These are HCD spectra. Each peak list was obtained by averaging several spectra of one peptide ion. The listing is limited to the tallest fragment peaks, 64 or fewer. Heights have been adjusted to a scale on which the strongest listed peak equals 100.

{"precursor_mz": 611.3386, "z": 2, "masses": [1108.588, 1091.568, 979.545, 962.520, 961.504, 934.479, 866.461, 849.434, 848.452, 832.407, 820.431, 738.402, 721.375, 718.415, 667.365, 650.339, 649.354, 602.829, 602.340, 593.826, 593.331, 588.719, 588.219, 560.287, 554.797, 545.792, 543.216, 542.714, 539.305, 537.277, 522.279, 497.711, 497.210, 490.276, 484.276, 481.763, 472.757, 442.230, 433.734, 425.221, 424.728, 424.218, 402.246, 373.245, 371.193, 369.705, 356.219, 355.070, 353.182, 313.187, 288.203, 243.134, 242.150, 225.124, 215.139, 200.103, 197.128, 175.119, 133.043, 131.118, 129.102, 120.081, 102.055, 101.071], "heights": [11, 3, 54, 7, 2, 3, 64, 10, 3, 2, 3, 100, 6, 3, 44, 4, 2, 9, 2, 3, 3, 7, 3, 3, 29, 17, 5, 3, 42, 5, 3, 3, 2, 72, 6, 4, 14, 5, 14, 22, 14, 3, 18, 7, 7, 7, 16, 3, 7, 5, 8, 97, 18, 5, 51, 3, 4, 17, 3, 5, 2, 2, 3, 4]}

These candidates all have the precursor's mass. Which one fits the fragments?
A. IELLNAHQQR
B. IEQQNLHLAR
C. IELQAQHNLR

C, sequence IELQAQHNLR. The matched b and y ions number 9 for A, 7 for B and 18 for C.

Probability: 99%
Peak labels: 738.40 [y6], 243.13 [b2], 490.28 [y8^2], 866.46 [y7], 979.55 [y8], 215.14 [a2], 667.37 [y5], 539.31 [y4], 554.80 [y9^2], 425.22 [y7-NH3^2], 402.25 [y3], 242.15 [int LQ], 545.79 [y9-H2O^2], 175.12 [y1], 356.22 [b3], 433.73 [y7^2], 1108.59 [y9], 849.43 [y7-NH3], 602.83 [parent-NH3^2], 288.20 [y2], 353.18 [int ELQ-H2O], 962.52 [y8-NH3], 371.19 [int ELQ], 369.71 [y6^2], 484.28 [b4], 721.38 [y6-NH3], 442.23 [int ELQA], 313.19 [int LQA], 225.12 [b2-H2O], 101.07 [Q immonium], 481.76 [y8-NH3^2], 650.34 [y5-NH3], 200.10 [int QA], 820.43 [b7], 1091.57 [y9-NH3], 934.48 [b8], 522.28 [y4-NH3], 102.06 [E immonium], 602.34 [parent-H2O^2]